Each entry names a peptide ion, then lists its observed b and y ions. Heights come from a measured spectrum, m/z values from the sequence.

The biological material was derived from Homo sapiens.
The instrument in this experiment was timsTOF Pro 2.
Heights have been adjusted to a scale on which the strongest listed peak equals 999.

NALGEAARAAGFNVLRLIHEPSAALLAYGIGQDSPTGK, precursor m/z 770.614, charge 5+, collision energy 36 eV
299.171	193	b_3
305.182	256	y_3
356.193	201	b_4
366.680	311	y_7++
395.190	186	y_8++
402.235	142	y_4
451.733	256	y_9++
480.243	229	y_10++
489.267	178	y_5
561.775	214	y_11++
597.293	229	y_12++
604.294	404	y_6
732.352	214	y_7
781.415	364	y_16++
789.374	999	y_8
862.981	188	b_17++
902.458	142	y_9
919.523	195	b_18++
959.479	182	y_10
988.053	237	b_19++
1006.508	216	y_20++
1052.574	161	b_20++
1122.543	157	y_11
1144.617	174	b_22++
1193.580	97	y_12
1215.654	241	b_24++
1272.196	23	b_25++
1306.664	106	y_13
1364.256	106	b_27++

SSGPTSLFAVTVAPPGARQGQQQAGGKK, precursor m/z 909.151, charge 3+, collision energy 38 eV
460.288	322	y_5
515.275	452	y_10++
517.225	420	b_6
593.326	315	y_11++
630.309	250	b_7
754.408	977	y_15++
777.378	264	b_8
789.927	999	y_16++
839.461	33	y_17++
848.415	717	b_9
889.985	384	y_18++
939.519	87	y_19++
941.495	311	b_20++
947.483	329	b_10
975.037	474	y_20++
1048.531	293	b_11
1048.572	637	y_21++
1105.114	261	y_22++
1147.599	130	b_12
1148.630	195	y_23++
1218.636	203	b_13
1247.680	380	y_25++
1256.682	456	y_12
1319.707	159	y_27++

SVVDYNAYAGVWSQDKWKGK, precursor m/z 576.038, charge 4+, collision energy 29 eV
332.229	551	y_3
564.266	999	b_5
581.804	739	y_9++
659.849	739	y_11++
695.367	843	y_12++
749.346	234	b_7
761.430	221	y_6
776.899	474	y_13++
950.971	350	y_16++
976.521	305	y_8
1040.468	493	b_10
1162.600	513	y_9
1261.669	298	y_10

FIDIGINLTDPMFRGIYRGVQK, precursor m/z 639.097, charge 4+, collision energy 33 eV
261.160	363	b_2
376.187	386	b_3
489.271	353	b_4
546.292	79	b_5
659.376	162	b_6
677.874	429	y_11++
726.401	999	y_12++
750.426	181	y_6
773.419	181	b_7
783.914	442	y_13++
834.438	894	y_14++
845.935	455	b_15++
886.503	135	b_8
890.980	392	y_15++
920.531	165	y_8
948.001	363	y_16++
1004.543	330	y_17++
1033.054	633	y_18++
1076.632	162	y_9

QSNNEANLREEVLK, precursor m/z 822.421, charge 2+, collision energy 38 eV
260.197	989	y_2
488.308	703	y_4
1000.579	662	y_8
1071.616	999	y_9
1156.534	255	b_10
1384.645	581	b_12